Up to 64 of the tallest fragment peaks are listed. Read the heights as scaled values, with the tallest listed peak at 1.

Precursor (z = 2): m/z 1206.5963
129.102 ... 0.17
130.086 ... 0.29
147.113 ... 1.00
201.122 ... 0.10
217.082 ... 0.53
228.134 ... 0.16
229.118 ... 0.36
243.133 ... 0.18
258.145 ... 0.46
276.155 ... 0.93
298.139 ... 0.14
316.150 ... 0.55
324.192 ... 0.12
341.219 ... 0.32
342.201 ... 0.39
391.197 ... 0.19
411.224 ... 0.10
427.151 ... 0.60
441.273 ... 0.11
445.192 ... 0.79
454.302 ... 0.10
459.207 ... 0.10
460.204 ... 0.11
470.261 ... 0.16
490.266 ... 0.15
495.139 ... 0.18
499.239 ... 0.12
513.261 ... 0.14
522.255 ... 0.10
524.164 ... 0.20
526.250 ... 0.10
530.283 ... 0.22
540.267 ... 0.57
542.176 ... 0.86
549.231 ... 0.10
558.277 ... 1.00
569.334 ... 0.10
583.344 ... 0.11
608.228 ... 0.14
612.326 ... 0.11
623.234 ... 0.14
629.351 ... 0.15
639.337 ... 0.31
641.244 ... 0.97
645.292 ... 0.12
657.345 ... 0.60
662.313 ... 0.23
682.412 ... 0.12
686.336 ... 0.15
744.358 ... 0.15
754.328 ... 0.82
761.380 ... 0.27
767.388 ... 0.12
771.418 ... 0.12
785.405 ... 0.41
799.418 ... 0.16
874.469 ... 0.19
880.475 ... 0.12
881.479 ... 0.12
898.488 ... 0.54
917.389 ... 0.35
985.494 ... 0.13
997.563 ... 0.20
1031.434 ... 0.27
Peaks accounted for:
* 147.11 = y1
* 276.16 = y2
* 427.15 = y3
* 542.18 = y4
* 641.24 = y5
* 754.33 = y6
* 917.39 = y7
* 1031.43 = y8
* 217.08 = b2
* 316.15 = b3
* 445.19 = b4
* 558.28 = b5
* 657.35 = b6
* 785.41 = b7
* 898.49 = b8
* 997.56 = b9
* 129.10 = y1-H2O
* 130.09 = y1-NH3
* 258.15 = y2-H2O
* 524.16 = y4-H2O
* 623.23 = y5-H2O
* 298.14 = b3-H2O
* 540.27 = b5-H2O
* 639.34 = b6-H2O
* 767.39 = b7-H2O
* 880.48 = b8-H2O
* 530.28 = a5
* 629.35 = a6
* 201.12 = internal EV-CO
* 228.13 = internal VQ
* 229.12 = internal EV
* 243.13 = internal EL
* 324.19 = internal VEL-H2O
* 341.22 = internal LVQ
* 342.20 = internal VEL
* 391.20 = internal NYL
* 441.27 = internal VELV
* 454.30 = internal LVQI
* 470.26 = internal ELVQ
* 490.27 = internal VNYL
* 495.14 = internal VDC[Trioxidation]E
* 881.48 = b8-H2O iso1
Best match: SEVELVQIVIDGVNYLVDC[Trioxidation]EK
Confidence: 0.90
Alternative assignments: n/a
PTMs: trioxidation on C19; Elemental formula: C104H170N24O39S; Monoisotopic mass: 2411.1778 Da; Precursor error: +0.1 ppm; Explained intensity: 84%; Bond coverage: 16 of 20; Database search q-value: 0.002; Protein: Creatine kinase S-type, mitochondrial (Ckmt2, Q6P8J7); Residues: 379-399; Observed mass: 2411.178 Da

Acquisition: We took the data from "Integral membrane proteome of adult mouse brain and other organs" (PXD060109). This sample is of Mus musculus origin. Enzyme used for proteolysis: trypsin.